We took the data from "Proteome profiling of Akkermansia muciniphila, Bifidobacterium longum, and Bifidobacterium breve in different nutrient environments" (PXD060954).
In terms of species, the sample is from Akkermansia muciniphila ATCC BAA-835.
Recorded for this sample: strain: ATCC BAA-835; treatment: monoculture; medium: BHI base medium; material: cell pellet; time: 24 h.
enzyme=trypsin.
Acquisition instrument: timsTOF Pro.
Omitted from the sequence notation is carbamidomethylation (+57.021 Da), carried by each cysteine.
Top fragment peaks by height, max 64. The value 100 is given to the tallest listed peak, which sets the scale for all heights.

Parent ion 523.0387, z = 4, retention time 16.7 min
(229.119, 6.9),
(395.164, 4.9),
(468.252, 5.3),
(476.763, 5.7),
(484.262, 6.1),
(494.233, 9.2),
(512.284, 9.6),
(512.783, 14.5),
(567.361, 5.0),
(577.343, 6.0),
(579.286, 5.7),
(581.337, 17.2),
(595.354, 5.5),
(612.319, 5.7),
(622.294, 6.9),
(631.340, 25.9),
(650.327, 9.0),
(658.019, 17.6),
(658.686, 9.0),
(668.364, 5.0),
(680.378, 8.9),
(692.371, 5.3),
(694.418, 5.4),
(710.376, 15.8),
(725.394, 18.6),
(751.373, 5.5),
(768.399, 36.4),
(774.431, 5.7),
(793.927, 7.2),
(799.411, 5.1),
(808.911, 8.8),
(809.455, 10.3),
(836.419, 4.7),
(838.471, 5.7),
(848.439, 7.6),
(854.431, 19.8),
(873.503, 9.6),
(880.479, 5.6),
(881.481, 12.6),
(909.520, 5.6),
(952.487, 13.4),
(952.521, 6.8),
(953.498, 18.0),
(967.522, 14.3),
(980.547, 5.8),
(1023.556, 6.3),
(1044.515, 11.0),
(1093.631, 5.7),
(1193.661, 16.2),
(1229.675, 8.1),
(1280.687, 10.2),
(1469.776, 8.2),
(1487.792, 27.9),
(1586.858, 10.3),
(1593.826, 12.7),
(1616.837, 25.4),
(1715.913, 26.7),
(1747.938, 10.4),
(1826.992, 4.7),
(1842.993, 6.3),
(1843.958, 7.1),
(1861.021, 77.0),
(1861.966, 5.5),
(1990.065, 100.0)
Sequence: VELRPVDSGLAALHQEVQK - 99%
Monoisotopic mass: 2088.1328 Da; Matched intensity: 55%; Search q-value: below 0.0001; From protein: Uncharacterized protein (Amuc_1704, B2UMG6); Species: Akkermansia muciniphila; Precursor neutral mass: 2088.126 Da; Order not shown by the fragments: R4-P5, V17-K19
What each peak is:
1990.065	y18
1861.021	y17
768.399	y6
1715.913	b16
631.340	y5
953.498	b9
1193.661	y11
881.481	y7
1747.938	y16
809.455	b7
1586.858	b15
1280.687	y12
512.284	y9 2+
494.233	internal-HQEV
793.927	b15 2+
229.119	b2
952.521	y8
1842.993	y17-H2O
1023.556	y9
577.343	b5-H2O
476.763	y8 2+
751.373	y6-NH3
595.354	b5
694.418	b6
468.252	b9-H2O 2+
567.361	a5
395.164	internal-HQE